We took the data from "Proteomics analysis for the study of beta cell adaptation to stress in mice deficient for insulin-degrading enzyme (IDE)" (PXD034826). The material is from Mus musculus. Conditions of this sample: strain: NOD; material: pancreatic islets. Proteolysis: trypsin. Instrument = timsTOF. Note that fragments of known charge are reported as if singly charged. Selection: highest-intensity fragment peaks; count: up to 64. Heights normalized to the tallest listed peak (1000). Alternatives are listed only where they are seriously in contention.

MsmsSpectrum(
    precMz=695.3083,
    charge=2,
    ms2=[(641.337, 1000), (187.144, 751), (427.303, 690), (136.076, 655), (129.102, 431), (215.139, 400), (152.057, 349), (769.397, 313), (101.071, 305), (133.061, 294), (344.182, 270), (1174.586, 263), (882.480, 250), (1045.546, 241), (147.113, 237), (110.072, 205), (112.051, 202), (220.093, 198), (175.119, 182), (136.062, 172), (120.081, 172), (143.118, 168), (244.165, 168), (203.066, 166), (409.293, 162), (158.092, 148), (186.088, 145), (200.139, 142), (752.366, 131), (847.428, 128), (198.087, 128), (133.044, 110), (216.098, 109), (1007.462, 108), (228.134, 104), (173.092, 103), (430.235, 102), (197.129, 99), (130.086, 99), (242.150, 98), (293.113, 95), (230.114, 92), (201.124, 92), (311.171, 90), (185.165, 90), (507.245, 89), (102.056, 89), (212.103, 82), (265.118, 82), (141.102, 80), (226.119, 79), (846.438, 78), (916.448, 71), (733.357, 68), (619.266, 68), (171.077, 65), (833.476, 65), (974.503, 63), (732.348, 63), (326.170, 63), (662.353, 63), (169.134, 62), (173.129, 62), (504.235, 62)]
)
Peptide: LPQPPEGQC[Carbamidomethyl]YSN
Probability: 90%
Bond coverage: 5 of 11
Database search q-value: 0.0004
Ion assignments: immonium Y (136.076); immonium Q (101.071); y1+ (133.061); y2+ (220.093); y2-NH3+ (203.066); b8+ (847.428); immonium C(cam) (133.044); b9+ (1007.462); immonium E (102.056); b6+ (662.353)